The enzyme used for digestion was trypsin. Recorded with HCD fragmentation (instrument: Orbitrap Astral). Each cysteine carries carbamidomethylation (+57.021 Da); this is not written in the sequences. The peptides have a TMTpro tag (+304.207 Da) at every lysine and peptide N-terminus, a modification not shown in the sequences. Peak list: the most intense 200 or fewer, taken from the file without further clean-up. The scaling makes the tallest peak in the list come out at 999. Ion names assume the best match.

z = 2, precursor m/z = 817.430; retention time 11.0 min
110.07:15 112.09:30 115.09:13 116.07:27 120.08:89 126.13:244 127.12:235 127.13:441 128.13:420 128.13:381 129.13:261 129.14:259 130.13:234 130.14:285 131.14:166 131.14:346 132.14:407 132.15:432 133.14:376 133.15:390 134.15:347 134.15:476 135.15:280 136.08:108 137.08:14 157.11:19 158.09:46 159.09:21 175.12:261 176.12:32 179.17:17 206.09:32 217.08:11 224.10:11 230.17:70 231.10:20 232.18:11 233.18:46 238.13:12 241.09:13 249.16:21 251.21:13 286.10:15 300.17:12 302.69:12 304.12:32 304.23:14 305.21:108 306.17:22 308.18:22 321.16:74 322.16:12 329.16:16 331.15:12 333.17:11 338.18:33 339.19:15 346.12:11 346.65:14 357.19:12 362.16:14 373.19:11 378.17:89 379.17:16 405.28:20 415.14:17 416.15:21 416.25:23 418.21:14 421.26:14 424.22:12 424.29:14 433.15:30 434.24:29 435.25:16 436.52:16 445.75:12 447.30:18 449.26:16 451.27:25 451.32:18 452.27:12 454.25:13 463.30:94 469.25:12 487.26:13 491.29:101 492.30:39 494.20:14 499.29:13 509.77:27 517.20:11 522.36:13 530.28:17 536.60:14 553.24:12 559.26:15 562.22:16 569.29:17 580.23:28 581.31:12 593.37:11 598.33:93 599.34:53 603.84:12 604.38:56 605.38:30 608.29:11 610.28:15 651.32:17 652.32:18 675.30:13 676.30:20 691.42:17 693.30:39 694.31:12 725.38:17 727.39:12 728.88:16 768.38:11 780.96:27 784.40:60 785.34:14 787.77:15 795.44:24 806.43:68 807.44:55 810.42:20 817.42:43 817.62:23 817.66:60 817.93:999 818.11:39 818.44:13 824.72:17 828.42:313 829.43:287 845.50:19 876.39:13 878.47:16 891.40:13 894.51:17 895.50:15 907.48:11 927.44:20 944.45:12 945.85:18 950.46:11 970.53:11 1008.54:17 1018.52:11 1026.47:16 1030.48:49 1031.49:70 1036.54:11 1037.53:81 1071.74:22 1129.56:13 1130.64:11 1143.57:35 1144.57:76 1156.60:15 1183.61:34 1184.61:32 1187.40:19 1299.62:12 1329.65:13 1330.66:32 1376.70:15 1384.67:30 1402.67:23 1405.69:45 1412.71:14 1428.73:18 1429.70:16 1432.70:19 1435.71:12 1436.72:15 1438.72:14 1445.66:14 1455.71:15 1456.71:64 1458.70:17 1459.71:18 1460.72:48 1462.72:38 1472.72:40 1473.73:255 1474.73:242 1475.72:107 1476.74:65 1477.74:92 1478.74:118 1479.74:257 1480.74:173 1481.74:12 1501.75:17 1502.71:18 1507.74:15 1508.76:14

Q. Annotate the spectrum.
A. 175.12 = y1 +R; 338.18 = y2 +Y; 451.27 = y3 +I; 598.33 = y4 +F; 727.39 = y5 +E; 828.42 = y6 +T; 1030.48 = y8 +SD; 1143.57 = y9 +I; 491.29 = b1 +W; 604.38 = b2 +I; 691.42 = b3 +S; 806.43 = b4 +D; 907.48 = b5 +T; 1036.54 = b6 +E; 157.11 = y1-H2O; 158.09 = y1-NH3; 321.16 = y2-NH3; 434.24 = y3-NH3; 581.31 = y4-NH3; 810.42 = y6-H2O; 1018.52 = b6-H2O; 463.30 = a1; 817.42 = parent(2+); 346.12 = int DTE; 378.17 = int TEF; 424.22 = int FIY; 433.15 = int SDTE; 112.09 = imm(R-NH3); 120.08 = imm(F); 136.08 = imm(Y); 159.09 = imm(W); 305.21 = whole tag; 126.13 = reporter; 127.12 = reporter; 127.13 = reporter; 128.13 = reporter; 128.13 = reporter; 129.13 = reporter; 129.14 = reporter; 130.13 = reporter; 130.14 = reporter; 131.14 = reporter; 131.14 = reporter; 132.14 = reporter; 132.15 = reporter; 133.14 = reporter; 133.15 = reporter; 134.15 = reporter; 134.15 = reporter; 135.15 = reporter; 137.08 = imm(Y) iso1; 176.12 = y1 iso1; 322.16 = y2-NH3 iso1; 339.19 = y2 iso1; 379.17 = int TEF iso1; 492.30 = b1 iso1; 599.34 = y4 iso1; 605.38 = b2 iso1; 807.44 = b4 iso1; 829.43 = y6 iso1

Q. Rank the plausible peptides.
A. WISDTEFIYR, 99%

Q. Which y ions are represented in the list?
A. y1, y2, y3, y4, y5, y6, y8 and y9.